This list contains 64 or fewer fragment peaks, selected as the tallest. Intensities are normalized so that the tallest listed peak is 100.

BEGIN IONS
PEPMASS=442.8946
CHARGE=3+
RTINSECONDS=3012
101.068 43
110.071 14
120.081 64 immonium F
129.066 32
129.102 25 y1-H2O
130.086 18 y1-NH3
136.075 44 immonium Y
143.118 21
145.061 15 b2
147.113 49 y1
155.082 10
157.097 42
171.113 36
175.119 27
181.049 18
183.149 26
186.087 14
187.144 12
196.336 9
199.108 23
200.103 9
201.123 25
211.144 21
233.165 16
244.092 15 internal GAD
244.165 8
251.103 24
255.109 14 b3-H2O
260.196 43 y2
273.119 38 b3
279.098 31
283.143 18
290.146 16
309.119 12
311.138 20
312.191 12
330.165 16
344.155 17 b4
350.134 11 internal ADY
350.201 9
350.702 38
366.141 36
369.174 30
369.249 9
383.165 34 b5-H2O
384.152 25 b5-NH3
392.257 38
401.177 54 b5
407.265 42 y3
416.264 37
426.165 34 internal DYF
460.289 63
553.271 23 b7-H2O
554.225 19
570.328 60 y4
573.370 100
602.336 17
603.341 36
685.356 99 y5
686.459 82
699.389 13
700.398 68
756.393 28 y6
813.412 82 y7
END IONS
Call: SGQAGLGADYFIK (confidence 0.99)
Theoretical neutral mass: 1325.6616 Da
Intensity explained: 42%
Backbone bonds with an ion: 11 of 12
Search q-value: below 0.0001
Observed mass: 1325.662 Da

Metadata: Sample: Sordaria macrospora. Sample details: strain: R19027 (wild type); genotype: wild type; genome: PRJNA391581; material: mycelium; time: 7 days; medium: BMM liquid medium; method: trypsin digestion, pH 8. The protein sample was treated with trypsin for digestion.